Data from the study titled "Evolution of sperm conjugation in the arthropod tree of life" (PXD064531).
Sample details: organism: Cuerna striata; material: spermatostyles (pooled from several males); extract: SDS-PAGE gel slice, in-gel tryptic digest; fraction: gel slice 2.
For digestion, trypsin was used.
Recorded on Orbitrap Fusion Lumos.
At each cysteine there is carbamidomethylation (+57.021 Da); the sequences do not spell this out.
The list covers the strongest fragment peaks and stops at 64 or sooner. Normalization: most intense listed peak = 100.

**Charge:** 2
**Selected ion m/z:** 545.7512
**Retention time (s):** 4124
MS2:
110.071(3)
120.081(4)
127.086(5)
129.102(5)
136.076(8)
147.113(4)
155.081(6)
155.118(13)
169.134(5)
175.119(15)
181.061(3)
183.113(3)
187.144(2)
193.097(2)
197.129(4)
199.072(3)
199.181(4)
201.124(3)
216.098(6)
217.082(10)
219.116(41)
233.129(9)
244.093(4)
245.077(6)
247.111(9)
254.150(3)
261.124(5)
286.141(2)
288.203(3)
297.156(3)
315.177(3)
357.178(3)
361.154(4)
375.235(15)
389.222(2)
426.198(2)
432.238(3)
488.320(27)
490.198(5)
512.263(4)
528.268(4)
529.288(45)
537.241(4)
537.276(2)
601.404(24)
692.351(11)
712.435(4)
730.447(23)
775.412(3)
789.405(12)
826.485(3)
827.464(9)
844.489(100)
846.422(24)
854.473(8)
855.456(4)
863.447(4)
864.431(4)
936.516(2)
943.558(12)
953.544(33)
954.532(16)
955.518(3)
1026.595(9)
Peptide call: DEGPYPWAR - 99%
Modified residues: none; Theoretical neutral mass: 1089.4880 Da; Share of listed intensity explained: 23%; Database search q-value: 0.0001; Order not shown by the fragments: D1-E2, W7-A8
Peak assignments: 529.288 is y4 | 846.422 is y7 | 175.119 is y1 | 789.405 is y6 | 692.351 is y5 | 217.082 is a2 | 136.076 is immonium Y | 245.077 is b2 | 537.241 is p-NH3²⁺ | 512.263 is y4-NH3 | 432.238 is y3
Looks chimeric with: M(ox)VNEILSLR/2 at m/z 545.80, with 247.111 is b2 | 288.203 is y2 | 361.154 is b3 | 375.235 is y3 | 488.320 is y4 | 490.198 is b4 | 601.404 is y5 | 730.447 is y6 | 844.489 is y7 | 943.558 is y8